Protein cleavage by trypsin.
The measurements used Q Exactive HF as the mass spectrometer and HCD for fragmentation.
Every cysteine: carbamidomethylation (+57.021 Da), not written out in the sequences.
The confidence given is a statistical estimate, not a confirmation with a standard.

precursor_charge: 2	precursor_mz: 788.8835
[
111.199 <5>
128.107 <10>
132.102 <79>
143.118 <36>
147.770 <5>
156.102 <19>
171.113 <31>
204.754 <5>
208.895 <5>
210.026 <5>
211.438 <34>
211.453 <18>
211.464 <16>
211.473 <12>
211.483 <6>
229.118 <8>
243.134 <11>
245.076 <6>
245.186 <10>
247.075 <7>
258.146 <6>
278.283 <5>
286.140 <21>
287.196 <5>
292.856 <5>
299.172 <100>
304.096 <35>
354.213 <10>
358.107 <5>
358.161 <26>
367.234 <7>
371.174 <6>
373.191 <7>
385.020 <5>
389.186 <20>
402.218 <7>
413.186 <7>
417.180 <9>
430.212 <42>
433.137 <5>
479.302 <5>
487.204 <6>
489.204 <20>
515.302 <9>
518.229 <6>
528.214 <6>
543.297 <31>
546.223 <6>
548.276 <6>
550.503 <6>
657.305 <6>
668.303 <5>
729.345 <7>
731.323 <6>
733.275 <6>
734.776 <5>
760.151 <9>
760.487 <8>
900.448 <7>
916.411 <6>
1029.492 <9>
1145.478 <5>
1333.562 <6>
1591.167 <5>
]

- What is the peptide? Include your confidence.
  GLQMIEDLEMDGLI (0.99)

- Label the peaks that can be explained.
  b3 = 299.172 | y1 = 132.102 | b4 = 430.212 | a2 = 143.118 | internal MDG = 304.096 | b2 = 171.113 | b5 = 543.297 | internal IED = 358.161 | internal DGL = 286.140 | internal MIED = 489.204 | internal IE = 243.134 | y2 = 245.186 | a5 = 515.302 | b9 = 1029.492 | internal MDGL = 417.180 | internal DL = 229.118 | a4 = 402.218 | b8 = 900.448 | internal LQM = 373.191 | b4-NH3 = 413.186 | internal MD = 247.075 | y5 = 548.276 | internal ED = 245.076 | internal EDLE = 487.204 | internal EMDG = 433.137

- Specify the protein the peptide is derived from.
  Slr1098 protein (slr1098, P72742), residues 239 to 252.

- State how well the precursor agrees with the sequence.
  The error is 0.0 ppm, given a calculated m/z of 788.8835.

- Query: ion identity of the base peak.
  The identity of the m/z 299.172 peak is b3: the first 3 residues (GLQ), charge 1+.